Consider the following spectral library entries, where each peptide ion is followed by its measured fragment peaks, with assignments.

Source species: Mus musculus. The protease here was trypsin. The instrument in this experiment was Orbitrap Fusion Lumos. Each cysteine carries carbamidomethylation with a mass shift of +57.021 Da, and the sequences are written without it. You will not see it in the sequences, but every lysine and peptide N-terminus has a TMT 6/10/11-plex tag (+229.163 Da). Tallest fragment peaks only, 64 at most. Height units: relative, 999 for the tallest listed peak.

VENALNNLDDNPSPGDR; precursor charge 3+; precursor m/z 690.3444
peak 120.081 102
peak 121.029 358
peak 136.076 282
peak 147.346 54
peak 149.060 626
peak 156.077 62
peak 157.097 130 <int PS-CO>
peak 175.119 479 <y1>
peak 183.113 93
peak 185.092 60 <int PS>
peak 195.041 71
peak 200.140 56 <int LN-CO>
peak 208.097 148
peak 212.067 98
peak 213.087 79
peak 228.135 91 <int LN>
peak 230.171 521 <tag ion>
peak 236.609 70
peak 239.114 62
peak 276.179 65
peak 301.244 108 <a1>
peak 315.848 53
peak 322.185 83
peak 329.239 133 <b1>
peak 376.276 320
peak 400.473 64
peak 400.688 56
peak 401.074 77
peak 409.183 62
peak 427.194 290 <y4-NH3>
peak 444.221 336 <y4>
peak 458.282 252 <b2>
peak 473.330 102
peak 489.360 104
peak 502.361 64
peak 531.253 98 <y5>
peak 544.328 65 <a3>
peak 572.325 769 <b3>
peak 610.296 110 <y6-H2O>
peak 611.278 68 <y6-NH3>
peak 615.367 357 <a4>
peak 628.305 614 <y6>
peak 643.362 999 <b4>
peak 683.361 91
peak 695.358 94
peak 725.323 85 <y7-NH3>
peak 742.348 213 <y7>
peak 756.446 328 <b5>
peak 761.031 62
peak 841.354 62
peak 848.418 74
peak 857.376 93 <y8>
peak 858.379 123
peak 870.489 272 <b6>
peak 896.179 64
peak 972.402 264 <y9>
peak 985.530 114
peak 1022.593 62
peak 1117.829 62
peak 1321.754 64
peak 1554.348 65
peak 1882.885 63
peak 1987.677 69
P(correct): 0.99

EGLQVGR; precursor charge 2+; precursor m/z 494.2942
peak 136.076 77
peak 158.093 262 <y1-NH3>
peak 167.093 63
peak 172.109 58
peak 173.150 56
peak 175.119 659 <y1>
peak 176.160 46
peak 186.153 120
peak 188.160 81
peak 215.114 153 <y2-NH3>
peak 230.171 999 <tag ion>
peak 232.141 103 <y2>
peak 233.129 197
peak 235.120 48
peak 247.197 61
peak 248.181 86
peak 248.640 40
peak 255.146 42
peak 259.197 145
peak 261.124 107
peak 272.173 46
peak 287.192 45
peak 318.145 55
peak 320.188 48
peak 331.219 142 <a1>
peak 335.172 55
peak 345.198 48
peak 358.230 42
peak 359.214 384 <b1>
peak 361.123 55
peak 364.701 87
peak 376.277 112
peak 378.136 72
peak 378.178 63
peak 379.134 595
peak 380.172 71
peak 415.251 40
peak 418.242 109
peak 432.226 70
peak 448.151 57
peak 468.278 172
peak 475.231 134
peak 485.752 44
peak 492.258 243
peak 496.273 535
peak 542.350 64
peak 570.346 159
peak 604.305 98
peak 629.317 233
peak 629.383 64 <a4>
peak 639.368 78 <b4-H2O>
peak 650.328 82
peak 657.378 223 <b4>
peak 728.451 88 <a5>
peak 756.445 73 <b5>
peak 757.399 44
peak 758.413 40
peak 813.427 59
peak 829.393 80
peak 829.449 212
peak 830.394 118
peak 830.450 369
peak 832.403 155
peak 832.461 213
P(correct): 0.90

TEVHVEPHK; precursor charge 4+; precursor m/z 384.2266
peak 120.081 54
peak 138.067 25
peak 156.077 65
peak 162.103 38
peak 164.119 54
peak 166.061 124
peak 173.150 44
peak 175.119 64
peak 176.160 41
peak 188.160 36
peak 201.124 49 <int EV-CO>
peak 207.124 126 <int PH-CO>
peak 209.140 199 <int VH-CO>
peak 221.104 30
peak 229.119 38 <int EV>
peak 230.171 630 <tag ion>
peak 234.169 25
peak 235.119 128 <int PH>
peak 237.135 164 <int VH>
peak 248.166 31
peak 248.181 35
peak 253.130 26
peak 255.146 28
peak 257.171 585 <y2 2+>
peak 262.163 36
peak 286.651 37
peak 287.192 72
peak 303.224 121 <a1>
peak 305.698 183 <y3 2+>
peak 313.208 46
peak 326.703 40
peak 329.194 54
peak 331.219 305 <b1>
peak 331.255 45
peak 334.701 152
peak 345.198 46
peak 346.152 29 <int EPH-H2O>
peak 348.167 185 <int EVH-H2O>
peak 348.245 33
peak 348.698 285 <b4 2+>
peak 354.157 30
peak 359.215 25
peak 359.250 28 <y1-NH3>
peak 361.215 48 <y4-H2O 2+>
peak 364.162 26 <int EPH>
peak 366.178 48 <int EVH>
peak 375.273 28
peak 376.276 899 <y1>
peak 382.152 29
peak 386.261 31
peak 416.235 41
peak 432.266 279 <a2>
peak 442.251 47 <b2-H2O>
peak 458.282 28
peak 459.258 26
peak 460.261 999 <b2>
peak 513.335 294 <y2>
peak 531.335 207 <a3>
peak 541.320 35 <b3-H2O>
peak 559.330 766 <b3>
peak 610.388 154 <y3>
peak 668.394 46 <a4>
peak 696.389 108 <b4>
peak 721.421 30 <y4-H2O>
P(correct): 0.99

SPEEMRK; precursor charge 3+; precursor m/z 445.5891
peak 136.076 32
peak 149.045 41
peak 158.093 85
peak 167.056 38
peak 173.150 45
peak 175.119 185
peak 176.160 37
peak 186.153 50
peak 188.160 81
peak 193.634 151
peak 199.108 57
peak 227.103 101
peak 230.171 999 <tag ion>
peak 248.181 47
peak 258.179 35 <y2-NH3 2+>
peak 271.123 37
peak 273.213 33
peak 289.208 133 <a1>
peak 306.160 169
peak 313.244 32
peak 317.203 421 <b1>
peak 332.213 313 <y3 2+>
peak 333.189 65
peak 343.255 33
peak 345.198 38
peak 356.146 76 <int PEE>
peak 359.029 62
peak 360.029 70
peak 376.276 402 <y1>
peak 396.734 69 <y4 2+>
peak 435.202 36
peak 454.262 45
peak 489.250 347
peak 501.269 57 <y6-NH3 2+>
peak 506.291 33
peak 507.292 34
peak 509.300 39
peak 509.782 145 <y6 2+>
peak 515.303 204 <a3>
peak 515.351 137 <y2-NH3>
peak 543.298 308 <b3>
peak 545.341 39
peak 553.298 60
peak 557.350 40
peak 581.810 39
peak 588.816 116
peak 589.317 146
peak 590.821 154
peak 614.372 32
peak 644.346 148 <a4>
peak 646.391 95 <y3-NH3>
peak 661.298 53
peak 672.341 276 <b4>
peak 732.406 46
peak 733.445 45
peak 775.434 75 <y4-NH3>
peak 819.367 52
peak 822.377 54
peak 863.438 32
peak 1018.497 81
peak 1020.496 57
peak 1022.498 50
peak 1024.517 72
peak 1026.511 69
P(correct): 0.95